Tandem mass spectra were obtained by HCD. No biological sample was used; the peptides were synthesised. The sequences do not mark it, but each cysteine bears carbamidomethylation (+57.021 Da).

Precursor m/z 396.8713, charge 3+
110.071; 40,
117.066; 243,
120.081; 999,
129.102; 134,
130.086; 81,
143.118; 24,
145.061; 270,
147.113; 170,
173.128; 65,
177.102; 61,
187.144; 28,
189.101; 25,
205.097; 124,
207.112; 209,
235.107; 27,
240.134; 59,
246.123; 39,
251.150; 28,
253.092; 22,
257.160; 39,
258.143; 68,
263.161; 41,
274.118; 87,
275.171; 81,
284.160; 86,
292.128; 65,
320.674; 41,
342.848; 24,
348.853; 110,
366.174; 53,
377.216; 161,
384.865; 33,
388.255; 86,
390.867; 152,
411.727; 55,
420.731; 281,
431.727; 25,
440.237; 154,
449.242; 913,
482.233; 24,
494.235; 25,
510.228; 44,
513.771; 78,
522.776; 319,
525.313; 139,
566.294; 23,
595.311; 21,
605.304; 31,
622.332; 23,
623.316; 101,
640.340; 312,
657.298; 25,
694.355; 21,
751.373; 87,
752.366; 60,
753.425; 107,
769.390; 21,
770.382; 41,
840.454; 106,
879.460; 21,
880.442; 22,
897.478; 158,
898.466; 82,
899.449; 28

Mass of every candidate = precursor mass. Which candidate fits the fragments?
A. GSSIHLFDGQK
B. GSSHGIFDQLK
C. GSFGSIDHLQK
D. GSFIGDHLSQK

C, namely GSFGSIDHLQK. b and y ions matched in the spectrum: 7 for A, 5 for B, 17 for C and 8 for D.

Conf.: 99%
Peak identities: Imm-H = 110.071; a2 = 117.066; Imm-F = 120.081; y1-H2O = 129.102; y1-NH3 = 130.086; b2 = 145.061; y1 = 147.113; int FG-CO = 177.102; int FG = 205.097; int SF-CO = 207.112; int SF = 235.107; int HL = 251.150; int DH = 253.092; y2-H2O = 257.160; y2-NH3 = 258.143; y4^2 = 263.161; b3-H2O = 274.118; y2 = 275.171; b3 = 292.128; y5^2 = 320.674; y9^3 = 348.853; int IDH = 366.174; y6^2 = 377.216; y3 = 388.255; precursor-H2O^3 = 390.867; y7-H2O^2 = 411.727; y7^2 = 420.731; y8-H2O^2 = 440.237; y8^2 = 449.242; int DHLQ = 494.235; y9-H2O^2 = 513.771; y9^2 = 522.776; y4 = 525.313; y10^2 = 566.294; y5-H2O = 622.332; y5-NH3 = 623.316; y5 = 640.340; y6 = 753.425; y7 = 840.454; y8-H2O = 879.460; y8-NH3 = 880.442; y8 = 897.478